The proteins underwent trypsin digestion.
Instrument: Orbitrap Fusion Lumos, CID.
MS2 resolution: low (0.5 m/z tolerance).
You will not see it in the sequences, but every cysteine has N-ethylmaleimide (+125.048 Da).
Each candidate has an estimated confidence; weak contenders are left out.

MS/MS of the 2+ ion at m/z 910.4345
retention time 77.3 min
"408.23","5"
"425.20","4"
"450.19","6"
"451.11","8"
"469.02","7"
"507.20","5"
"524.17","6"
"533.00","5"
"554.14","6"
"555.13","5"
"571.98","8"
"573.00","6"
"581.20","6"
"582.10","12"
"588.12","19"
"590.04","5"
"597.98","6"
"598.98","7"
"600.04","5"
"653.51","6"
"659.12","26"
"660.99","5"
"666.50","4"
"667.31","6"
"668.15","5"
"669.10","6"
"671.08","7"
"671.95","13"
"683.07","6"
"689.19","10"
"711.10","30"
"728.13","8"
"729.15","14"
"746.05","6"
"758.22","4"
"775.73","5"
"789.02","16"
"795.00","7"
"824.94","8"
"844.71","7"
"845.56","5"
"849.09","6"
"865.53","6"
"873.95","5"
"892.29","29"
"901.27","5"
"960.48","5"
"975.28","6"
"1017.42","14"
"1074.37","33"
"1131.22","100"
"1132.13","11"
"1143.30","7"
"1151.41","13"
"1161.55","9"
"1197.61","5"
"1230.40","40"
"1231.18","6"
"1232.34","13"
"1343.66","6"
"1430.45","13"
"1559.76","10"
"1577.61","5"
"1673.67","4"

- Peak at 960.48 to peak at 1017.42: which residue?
  Gap: 56.94 | Match: glycine (G) | Residue mass: 57.02

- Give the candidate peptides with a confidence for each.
  NGAFSLVGGGDSVACVNK 0.99

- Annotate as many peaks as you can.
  {"588.12": "y4", "659.12": "y5", "758.22": "y6", "960.48": "y8", "1017.42": "y9", "1074.37": "y10", "1131.22": "y11", "1230.40": "y12", "1343.66": "y13", "1430.45": "y14", "1577.61": "y15", "824.94": "y16(2+)", "590.04": "b6", "689.19": "b7", "746.05": "b8", "975.28": "b11", "1161.55": "b13", "1232.34": "b14", "1559.76": "b16", "1673.67": "b17", "571.98": "b6-18", "671.08": "b7-18", "728.13": "b8-18", "729.15": "b8-17", "1143.30": "b13-18", "671.95": "b7-17 or y13(2+)", "901.27": "precursor-18(2+)", "1132.13": "y11 isotope"}